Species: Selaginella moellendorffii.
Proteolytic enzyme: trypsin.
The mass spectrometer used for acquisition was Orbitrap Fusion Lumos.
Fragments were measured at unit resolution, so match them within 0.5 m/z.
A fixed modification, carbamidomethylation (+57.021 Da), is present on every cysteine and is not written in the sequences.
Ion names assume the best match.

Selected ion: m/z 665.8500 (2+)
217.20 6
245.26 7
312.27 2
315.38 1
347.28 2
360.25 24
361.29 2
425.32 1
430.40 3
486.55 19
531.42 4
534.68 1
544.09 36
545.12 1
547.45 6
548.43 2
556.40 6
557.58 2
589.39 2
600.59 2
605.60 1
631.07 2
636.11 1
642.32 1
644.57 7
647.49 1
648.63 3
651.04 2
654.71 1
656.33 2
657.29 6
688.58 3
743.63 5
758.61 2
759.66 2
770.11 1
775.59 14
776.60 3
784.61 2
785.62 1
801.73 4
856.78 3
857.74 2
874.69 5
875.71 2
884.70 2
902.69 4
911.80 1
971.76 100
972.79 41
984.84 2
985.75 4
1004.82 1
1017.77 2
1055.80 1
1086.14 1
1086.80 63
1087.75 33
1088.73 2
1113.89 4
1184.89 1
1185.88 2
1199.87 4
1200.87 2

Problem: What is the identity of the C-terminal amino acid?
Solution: Lysine, K.

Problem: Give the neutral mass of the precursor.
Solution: The calculation (m/z − 1.00728) × 2 returns 1329.685 Da.

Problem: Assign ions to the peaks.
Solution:
347.28  y3 +AEK
547.45  y5 +SI
775.59  y7 +ID
874.69  y8 +V
971.76  y9 +P
486.55  y9^2
1086.80  y10 +D
544.09  y10^2
1199.87  y11 +L
245.26  b2 +ML
360.25  b3 +D
556.40  b5 +PV
784.61  b7 +ID
984.84  b9 +SI
644.57  y6-H2O
758.61  y7-NH3
856.78  y8-H2O
217.20  a2
361.29  b3 13C
548.43  y5 13C
557.58  b5 13C
776.60  y7 13C
785.62  b7 13C
857.74  y8-H2O 13C
875.71  y8 13C
972.79  y9 13C
1087.75  y10 13C
1200.87  y11 13C

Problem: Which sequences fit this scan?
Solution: MLDPVIDSIAEK - 99%

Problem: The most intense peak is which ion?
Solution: For m/z 971.76, the assignment is y9: the last 9 residues (PVIDSIAEK), charge 1+.

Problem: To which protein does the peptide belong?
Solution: Thioredoxin domain-containing protein (SELMODRAFT_167916, D8R4D5), residues 118 to 129 (not unique: other genes encoding it, 1).